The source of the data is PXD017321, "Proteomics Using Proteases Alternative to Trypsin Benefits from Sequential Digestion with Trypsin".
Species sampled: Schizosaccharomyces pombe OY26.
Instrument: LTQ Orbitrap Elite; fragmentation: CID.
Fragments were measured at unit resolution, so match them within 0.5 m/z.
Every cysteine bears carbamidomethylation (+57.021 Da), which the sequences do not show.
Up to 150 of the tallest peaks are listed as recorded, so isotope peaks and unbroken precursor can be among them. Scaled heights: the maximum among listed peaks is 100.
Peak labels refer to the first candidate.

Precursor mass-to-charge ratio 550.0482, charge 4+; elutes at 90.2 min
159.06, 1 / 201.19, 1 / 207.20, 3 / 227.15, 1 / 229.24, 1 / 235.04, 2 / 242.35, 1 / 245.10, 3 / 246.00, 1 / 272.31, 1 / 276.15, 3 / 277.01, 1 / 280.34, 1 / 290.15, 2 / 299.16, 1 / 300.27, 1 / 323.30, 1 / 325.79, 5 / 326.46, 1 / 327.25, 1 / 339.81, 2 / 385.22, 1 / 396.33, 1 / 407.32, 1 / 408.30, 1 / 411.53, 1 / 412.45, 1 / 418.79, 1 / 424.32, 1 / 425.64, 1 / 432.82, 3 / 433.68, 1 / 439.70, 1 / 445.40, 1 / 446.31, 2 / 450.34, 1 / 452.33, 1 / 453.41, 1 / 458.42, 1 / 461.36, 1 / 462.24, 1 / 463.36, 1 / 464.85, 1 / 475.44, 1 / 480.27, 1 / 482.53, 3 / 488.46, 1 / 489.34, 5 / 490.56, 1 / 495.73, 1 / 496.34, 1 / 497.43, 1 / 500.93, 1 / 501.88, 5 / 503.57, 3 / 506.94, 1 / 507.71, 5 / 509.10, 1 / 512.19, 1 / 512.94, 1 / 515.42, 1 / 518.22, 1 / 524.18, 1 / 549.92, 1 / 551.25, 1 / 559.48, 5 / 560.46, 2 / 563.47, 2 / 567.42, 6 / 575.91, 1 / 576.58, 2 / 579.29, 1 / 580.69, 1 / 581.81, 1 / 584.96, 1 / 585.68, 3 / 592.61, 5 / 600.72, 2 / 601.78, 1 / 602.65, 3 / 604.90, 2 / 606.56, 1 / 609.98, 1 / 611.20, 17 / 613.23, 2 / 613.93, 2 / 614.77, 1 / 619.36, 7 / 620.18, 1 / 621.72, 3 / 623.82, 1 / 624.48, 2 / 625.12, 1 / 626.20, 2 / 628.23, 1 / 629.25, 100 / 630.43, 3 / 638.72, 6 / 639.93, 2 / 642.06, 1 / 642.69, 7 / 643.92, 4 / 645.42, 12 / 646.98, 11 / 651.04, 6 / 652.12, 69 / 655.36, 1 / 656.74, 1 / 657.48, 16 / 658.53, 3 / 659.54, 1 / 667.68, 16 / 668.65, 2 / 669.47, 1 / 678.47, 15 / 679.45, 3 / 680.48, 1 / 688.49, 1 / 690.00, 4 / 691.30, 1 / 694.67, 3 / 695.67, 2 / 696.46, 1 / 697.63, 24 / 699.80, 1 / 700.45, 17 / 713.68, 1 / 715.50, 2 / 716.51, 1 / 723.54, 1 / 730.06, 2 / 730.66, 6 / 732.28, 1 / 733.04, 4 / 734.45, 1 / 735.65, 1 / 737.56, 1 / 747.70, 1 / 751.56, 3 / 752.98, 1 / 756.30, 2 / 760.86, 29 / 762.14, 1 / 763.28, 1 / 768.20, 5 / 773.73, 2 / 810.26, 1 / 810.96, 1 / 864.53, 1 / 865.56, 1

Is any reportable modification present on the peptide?
No, there is none to report.

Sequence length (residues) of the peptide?
18 residues in total.

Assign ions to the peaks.
245.10 y2, 611.20 y10++, 667.68 y11++, 657.48 y16+++, 700.45 y17+++, 678.47 b6, 652.12 b16+++, 760.86 b13++ or y12++, 679.45 b6 M+1

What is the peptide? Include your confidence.
1. VERPPVWIMRQAGRYLPE (confident, 99%)

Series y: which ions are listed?
y2, y10, y11, y16 and y17.

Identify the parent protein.
Uroporphyrinogen decarboxylase (hem12, Q9USJ5), residues 19 to 36.

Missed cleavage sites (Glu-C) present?
1, after E2.

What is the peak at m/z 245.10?
m/z 245.10 is assigned as y2, that is, the last 2 residues (PE), charge 1+.